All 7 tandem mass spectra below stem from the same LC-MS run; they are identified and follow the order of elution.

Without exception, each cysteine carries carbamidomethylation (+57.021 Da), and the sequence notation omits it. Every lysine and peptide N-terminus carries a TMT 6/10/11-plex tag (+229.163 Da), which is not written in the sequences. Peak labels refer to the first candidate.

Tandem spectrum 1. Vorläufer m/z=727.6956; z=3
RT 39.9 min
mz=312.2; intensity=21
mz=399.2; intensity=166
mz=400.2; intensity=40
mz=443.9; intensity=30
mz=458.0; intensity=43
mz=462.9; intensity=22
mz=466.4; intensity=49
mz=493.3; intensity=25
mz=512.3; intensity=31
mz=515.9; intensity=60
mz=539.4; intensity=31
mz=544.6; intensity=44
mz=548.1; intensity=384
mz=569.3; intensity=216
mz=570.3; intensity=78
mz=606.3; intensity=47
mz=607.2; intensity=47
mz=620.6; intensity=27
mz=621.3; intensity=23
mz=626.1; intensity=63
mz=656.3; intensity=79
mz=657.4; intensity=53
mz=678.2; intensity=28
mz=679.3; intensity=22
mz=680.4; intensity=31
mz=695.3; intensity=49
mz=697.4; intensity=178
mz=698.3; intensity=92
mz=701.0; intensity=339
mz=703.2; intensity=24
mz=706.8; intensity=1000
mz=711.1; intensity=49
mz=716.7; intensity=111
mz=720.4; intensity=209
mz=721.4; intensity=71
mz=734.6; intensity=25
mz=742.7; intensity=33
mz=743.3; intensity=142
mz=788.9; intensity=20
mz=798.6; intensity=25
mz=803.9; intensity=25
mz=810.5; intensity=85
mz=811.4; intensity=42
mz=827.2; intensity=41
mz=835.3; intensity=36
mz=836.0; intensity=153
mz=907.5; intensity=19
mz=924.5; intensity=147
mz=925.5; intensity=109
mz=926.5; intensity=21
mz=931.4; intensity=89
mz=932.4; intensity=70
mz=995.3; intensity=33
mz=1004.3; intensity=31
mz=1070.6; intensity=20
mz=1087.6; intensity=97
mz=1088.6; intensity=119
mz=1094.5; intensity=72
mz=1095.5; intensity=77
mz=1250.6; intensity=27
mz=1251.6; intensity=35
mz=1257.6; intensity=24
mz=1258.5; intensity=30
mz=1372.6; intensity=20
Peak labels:
312.2: y2
399.2: y3
400.2: y3 isotope
462.9: y8^2+
512.3: y4
548.1: b7^2+
569.3: y5
570.3: y5 isotope
606.3: b3
680.4: y6-NH3
697.4: y6
698.3: y6 isotope
720.4: b4
721.4: b4 isotope
743.3: b10^2+
810.5: y7
811.4: y7 isotope
835.3: b12^2+
924.5: y8
925.5: y8 isotope
931.4: b6
1087.6: y9
1094.5: b7
1250.6: y10
1257.6: b8
Best hit: M(ox)TQNPNYYNLQGISHR (confidence 99%)

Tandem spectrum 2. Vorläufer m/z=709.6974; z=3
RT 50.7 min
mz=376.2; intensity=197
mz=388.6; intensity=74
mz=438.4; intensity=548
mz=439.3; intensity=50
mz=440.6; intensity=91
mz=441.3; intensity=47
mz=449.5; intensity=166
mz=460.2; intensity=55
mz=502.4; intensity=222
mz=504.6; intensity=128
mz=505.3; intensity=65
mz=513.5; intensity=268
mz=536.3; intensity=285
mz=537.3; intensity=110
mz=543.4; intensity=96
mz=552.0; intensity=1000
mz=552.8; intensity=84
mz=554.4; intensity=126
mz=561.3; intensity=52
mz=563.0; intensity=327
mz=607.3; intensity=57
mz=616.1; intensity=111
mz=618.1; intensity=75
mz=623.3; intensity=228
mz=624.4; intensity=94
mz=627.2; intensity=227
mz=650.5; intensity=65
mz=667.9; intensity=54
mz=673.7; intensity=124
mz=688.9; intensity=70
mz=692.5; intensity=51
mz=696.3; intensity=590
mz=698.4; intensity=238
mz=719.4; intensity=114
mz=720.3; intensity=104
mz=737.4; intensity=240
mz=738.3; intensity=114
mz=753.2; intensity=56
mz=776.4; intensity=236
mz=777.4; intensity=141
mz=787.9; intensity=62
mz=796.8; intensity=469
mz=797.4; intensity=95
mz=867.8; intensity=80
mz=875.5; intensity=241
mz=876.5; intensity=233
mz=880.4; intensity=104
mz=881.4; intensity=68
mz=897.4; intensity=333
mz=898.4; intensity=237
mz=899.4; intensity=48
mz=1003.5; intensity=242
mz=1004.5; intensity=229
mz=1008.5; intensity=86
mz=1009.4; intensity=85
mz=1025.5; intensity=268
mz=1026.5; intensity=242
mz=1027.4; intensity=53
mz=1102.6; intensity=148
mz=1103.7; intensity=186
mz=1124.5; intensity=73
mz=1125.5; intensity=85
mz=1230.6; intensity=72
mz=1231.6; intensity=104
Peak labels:
376.2: y1
438.4: b7^2+
460.2: b2
502.4: b8^2+
513.5: y6^2+
536.3: y2
537.3: y2 isotope
552.0: b9^2+
561.3: b3
563.0: y7^2+
616.1: b10^2+
623.3: y3
624.4: y3 isotope
696.3: b11^2+
719.4: b5
737.4: y4
738.3: y4 isotope
776.4: b6
777.4: b6 isotope
796.8: b13^2+
875.5: b7
880.4: y5-NH3
881.4: y5-NH3 isotope
897.4: y5
898.4: y5 isotope
1003.5: b8
1008.5: y6-NH3
1025.5: y6
1102.6: b9
1124.5: y7
1230.6: b10
Best hit: MVTSAGVQVQCNSCK (confidence 99%)

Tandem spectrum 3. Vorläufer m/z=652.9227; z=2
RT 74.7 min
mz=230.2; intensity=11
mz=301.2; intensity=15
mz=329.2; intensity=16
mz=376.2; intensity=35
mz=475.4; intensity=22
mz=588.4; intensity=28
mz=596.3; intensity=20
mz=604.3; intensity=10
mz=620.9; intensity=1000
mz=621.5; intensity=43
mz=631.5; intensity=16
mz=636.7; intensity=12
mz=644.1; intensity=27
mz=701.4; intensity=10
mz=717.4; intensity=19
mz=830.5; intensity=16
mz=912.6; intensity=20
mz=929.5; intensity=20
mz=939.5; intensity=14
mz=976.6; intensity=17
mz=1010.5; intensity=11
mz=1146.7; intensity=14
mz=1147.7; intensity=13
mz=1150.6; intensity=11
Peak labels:
301.2: a1
329.2: b1
376.2: y1
475.4: y2
588.4: y3
604.3: b3
644.1: prec-H2O^2+
717.4: b4
912.6: b6-NH3
929.5: b6
Best hit: VM(ox)QIIVK (confidence 90%)

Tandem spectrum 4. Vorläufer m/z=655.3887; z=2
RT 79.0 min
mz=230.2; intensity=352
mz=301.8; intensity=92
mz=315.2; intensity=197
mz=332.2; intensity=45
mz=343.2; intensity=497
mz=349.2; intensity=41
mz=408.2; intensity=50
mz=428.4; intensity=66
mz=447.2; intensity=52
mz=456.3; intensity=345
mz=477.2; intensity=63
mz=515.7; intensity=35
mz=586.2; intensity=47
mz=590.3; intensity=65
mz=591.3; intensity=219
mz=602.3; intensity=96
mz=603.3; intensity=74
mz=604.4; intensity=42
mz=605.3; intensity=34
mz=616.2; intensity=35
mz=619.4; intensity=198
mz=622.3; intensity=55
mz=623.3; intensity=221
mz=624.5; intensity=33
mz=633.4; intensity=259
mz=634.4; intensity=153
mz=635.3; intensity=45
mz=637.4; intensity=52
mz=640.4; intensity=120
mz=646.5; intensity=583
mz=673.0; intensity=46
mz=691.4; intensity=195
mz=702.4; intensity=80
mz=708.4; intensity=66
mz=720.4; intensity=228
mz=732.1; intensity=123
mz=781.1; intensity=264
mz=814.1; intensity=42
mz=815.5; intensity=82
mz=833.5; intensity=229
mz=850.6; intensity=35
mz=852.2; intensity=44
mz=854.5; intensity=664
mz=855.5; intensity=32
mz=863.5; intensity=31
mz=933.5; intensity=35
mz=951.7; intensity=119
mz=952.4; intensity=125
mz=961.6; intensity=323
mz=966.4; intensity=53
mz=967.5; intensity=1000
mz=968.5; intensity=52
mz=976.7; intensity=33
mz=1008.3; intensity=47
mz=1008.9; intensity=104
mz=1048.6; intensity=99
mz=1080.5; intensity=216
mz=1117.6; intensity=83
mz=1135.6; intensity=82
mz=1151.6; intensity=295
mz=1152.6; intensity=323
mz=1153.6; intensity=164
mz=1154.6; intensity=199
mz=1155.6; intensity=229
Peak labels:
230.2: y4-H2O^2+
315.2: a1
332.2: y3-NH3
343.2: b1
349.2: y3
428.4: a2
456.3: b2
477.2: y4
590.3: y5
591.3: a3
602.3: b3-NH3
619.4: b3
646.5: prec-H2O^2+
691.4: y6
702.4: b4-H2O
720.4: b4
815.5: b5-H2O
833.5: b5
854.5: y7
855.5: y7 isotope
961.6: b6
967.5: y8
968.5: y8 isotope
1048.6: b7
1117.6: b8-H2O
1135.6: b8
Best hit: LIYTLQSSR (confidence 99%)

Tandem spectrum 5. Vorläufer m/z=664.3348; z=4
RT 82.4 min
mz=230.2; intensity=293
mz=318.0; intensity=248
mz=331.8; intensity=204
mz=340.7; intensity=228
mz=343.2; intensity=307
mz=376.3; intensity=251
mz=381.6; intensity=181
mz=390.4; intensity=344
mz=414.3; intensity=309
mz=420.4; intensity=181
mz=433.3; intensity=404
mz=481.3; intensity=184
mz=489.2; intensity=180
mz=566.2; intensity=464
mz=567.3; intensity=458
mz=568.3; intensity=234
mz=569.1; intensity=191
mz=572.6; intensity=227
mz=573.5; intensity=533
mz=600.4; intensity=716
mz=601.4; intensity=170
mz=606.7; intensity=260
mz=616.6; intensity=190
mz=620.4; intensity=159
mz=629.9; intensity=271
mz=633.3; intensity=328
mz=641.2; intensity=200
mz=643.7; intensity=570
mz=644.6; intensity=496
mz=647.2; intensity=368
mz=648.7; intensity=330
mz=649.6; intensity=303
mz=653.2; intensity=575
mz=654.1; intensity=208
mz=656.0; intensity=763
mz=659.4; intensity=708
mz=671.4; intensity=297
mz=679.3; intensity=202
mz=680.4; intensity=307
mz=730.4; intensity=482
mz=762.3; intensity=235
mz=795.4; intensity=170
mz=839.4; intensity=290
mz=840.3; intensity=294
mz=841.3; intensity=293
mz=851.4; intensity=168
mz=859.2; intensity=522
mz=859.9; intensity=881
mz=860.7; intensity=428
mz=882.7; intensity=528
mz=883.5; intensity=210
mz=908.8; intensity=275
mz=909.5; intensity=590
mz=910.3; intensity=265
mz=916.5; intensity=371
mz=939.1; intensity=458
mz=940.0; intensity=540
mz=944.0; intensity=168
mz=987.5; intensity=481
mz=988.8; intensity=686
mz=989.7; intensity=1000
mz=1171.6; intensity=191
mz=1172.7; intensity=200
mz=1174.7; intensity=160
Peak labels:
390.4: b5^2+
420.4: y6^2+
566.2: y4
656.0: y10^2+
659.4: y16^3+ or b15^3+
679.3: y5
680.4: b4
730.4: b11^2+ or y18^3+
839.4: y6
859.2: b13^2+
908.8: b14^2+
988.8: b15^2+
Best hit: VHTIVISVQHDEEVCLDEM(ox)R (confidence 90%)

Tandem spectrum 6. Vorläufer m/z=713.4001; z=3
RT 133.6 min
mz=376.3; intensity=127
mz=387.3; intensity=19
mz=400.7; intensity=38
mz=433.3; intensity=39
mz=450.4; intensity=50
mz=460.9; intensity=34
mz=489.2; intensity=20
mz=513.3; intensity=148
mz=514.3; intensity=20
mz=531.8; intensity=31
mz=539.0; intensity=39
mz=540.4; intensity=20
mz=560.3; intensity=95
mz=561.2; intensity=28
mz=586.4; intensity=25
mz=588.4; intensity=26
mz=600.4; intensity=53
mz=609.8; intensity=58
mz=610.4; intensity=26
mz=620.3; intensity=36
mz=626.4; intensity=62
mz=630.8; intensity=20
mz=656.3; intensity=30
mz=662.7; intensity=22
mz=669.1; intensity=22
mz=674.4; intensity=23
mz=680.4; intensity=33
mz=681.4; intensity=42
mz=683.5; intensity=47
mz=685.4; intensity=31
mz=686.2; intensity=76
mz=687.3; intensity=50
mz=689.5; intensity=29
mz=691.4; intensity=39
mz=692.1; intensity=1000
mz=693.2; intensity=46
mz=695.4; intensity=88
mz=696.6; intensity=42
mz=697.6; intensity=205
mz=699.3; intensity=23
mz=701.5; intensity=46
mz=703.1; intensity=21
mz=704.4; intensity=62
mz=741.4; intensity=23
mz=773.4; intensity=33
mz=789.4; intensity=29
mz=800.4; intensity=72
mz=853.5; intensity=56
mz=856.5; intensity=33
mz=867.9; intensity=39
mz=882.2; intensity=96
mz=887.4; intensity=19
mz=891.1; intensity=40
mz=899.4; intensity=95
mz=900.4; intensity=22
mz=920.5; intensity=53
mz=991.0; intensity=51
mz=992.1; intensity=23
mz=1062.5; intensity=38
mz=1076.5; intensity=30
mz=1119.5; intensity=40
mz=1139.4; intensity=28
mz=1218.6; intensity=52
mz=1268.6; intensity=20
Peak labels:
376.3: y1
513.3: y2
514.3: y2 isotope
531.8: b8^2+
560.3: b9^2+
609.8: b10^2+
620.3: y8^2+
626.4: y3
773.4: y4
800.4: b6
882.2: b14^2+ or y14-H2O^2+
891.1: y14^2+
899.4: b7
900.4: b7 isotope
920.5: y5
1062.5: b8
1076.5: y7
1119.5: b9
1218.6: b10
Best hit: QASGNIVYGVFM(ox)LHK (confidence 99%)

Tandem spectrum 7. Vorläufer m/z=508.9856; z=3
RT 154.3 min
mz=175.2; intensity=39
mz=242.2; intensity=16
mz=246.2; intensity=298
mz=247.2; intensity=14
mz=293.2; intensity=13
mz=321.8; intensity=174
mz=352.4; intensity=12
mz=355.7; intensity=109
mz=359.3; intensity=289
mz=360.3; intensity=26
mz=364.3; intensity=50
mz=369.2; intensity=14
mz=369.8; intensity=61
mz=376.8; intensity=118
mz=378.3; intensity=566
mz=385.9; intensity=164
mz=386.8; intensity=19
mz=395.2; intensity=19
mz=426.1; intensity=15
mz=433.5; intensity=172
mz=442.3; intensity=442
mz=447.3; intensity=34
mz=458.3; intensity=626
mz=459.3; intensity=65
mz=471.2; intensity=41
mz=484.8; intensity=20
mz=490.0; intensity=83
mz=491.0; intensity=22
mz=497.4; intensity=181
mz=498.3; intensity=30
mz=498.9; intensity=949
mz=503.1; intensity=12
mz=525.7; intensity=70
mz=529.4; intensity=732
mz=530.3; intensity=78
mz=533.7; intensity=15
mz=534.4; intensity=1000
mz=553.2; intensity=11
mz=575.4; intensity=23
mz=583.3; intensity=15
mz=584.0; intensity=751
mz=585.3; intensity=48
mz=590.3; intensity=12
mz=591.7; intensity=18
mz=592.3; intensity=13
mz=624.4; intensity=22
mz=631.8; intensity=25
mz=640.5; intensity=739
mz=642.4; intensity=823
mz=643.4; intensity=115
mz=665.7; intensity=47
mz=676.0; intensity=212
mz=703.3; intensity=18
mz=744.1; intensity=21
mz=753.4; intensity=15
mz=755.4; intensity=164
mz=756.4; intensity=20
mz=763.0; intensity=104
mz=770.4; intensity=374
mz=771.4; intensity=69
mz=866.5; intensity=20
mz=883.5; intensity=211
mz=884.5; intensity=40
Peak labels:
175.2: y1
246.2: y2
321.8: y6^2+
359.3: y3
360.3: y3 isotope
378.3: b6^2+
385.9: y7^2+
433.5: b7-H2O^2+ or y8-H2O^2+
442.3: y8^2+ or b7^2+
458.3: y4
459.3: y4 isotope
490.0: b8-H2O^2+
498.9: b8^2+
529.4: y5
530.3: y5 isotope
534.4: b9^2+
584.0: b10^2+
585.3: b4
624.4: b5-H2O
640.5: b11^2+
642.4: b5 or y6
676.0: b12^2+
755.4: b6
756.4: b6 isotope
770.4: y7
771.4: y7 isotope
883.5: b7 or y8
Best hit: AGLNGLQLAVLAR (confidence 99%)

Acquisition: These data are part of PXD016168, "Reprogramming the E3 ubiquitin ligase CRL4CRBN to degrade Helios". Sample species: Homo sapiens. Experimental condition: run type: fraction series; strain: Jurkat; material: cells; health: T-cell acute lymphoblastic leukemia cell line; time: 4 hours; tmt channels: vehicle (DMSO) x3, ALV1 1 µM, ALV2 1 µM; fraction: 4. Digestion was done with trypsin. Acquisition: CID on Orbitrap Fusion Lumos. The fragment scans are low resolution (about ±0.5 m/z).